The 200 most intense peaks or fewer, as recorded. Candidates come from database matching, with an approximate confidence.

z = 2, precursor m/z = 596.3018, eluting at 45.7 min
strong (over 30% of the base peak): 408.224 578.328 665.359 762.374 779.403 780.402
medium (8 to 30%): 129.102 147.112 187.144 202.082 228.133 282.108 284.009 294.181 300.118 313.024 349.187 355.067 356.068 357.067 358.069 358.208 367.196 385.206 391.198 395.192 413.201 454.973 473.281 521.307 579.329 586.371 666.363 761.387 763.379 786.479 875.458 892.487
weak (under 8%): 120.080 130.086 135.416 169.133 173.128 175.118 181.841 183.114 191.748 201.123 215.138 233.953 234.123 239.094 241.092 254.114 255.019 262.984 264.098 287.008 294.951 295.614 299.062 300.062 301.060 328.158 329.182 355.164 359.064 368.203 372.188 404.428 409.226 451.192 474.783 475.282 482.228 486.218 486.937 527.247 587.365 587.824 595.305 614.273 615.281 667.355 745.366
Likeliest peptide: [-17.0265]-QSTLNSGLNFK
Posterior probability: 99%
Mods: cyclisation to pyroglutamate on the N-terminus; Mass error: -3.4 ppm; Share of listed intensity explained: 69%; Backbone bonds with an ion: 8 of 10; Organism: Homo sapiens; Measured neutral mass: 1190.589 Da; Stretches of unproven order: Q1-T3
Annotation: [(120.080, "immonium F"), (129.102, "y1-H2O"), (130.086, "y1-NH3"), (147.112, "y1"), (187.144, "TL-CO internal"), (202.082, "NS internal"), (215.138, "TL internal"), (228.133, "LN internal"), (282.108, "b3-H2O"), (294.181, "y2"), (300.118, "b3"), (329.182, "TLN internal"), (372.188, "LNSG internal"), (385.206, "a4"), (391.198, "y3-NH3"), (395.192, "b4-H2O"), (408.224, "y3"), (409.226, "y3+i"), (413.201, "b4"), (521.307, "y4"), (527.247, "b5"), (578.328, "y5"), (579.329, "y5+i"), (614.273, "b6"), (615.281, "b6+i"), (665.359, "y6"), (666.363, "y6+i"), (761.387, "y7-H2O"), (762.374, "y7-NH3"), (763.379, "y7-NH3+i"), (779.403, "y7"), (780.402, "y7+i"), (875.458, "y8-NH3"), (892.487, "y8")]

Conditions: The sample was obtained from Homo sapiens. Peptides were generated by digestion with trypsin. Fragmentation | HCD.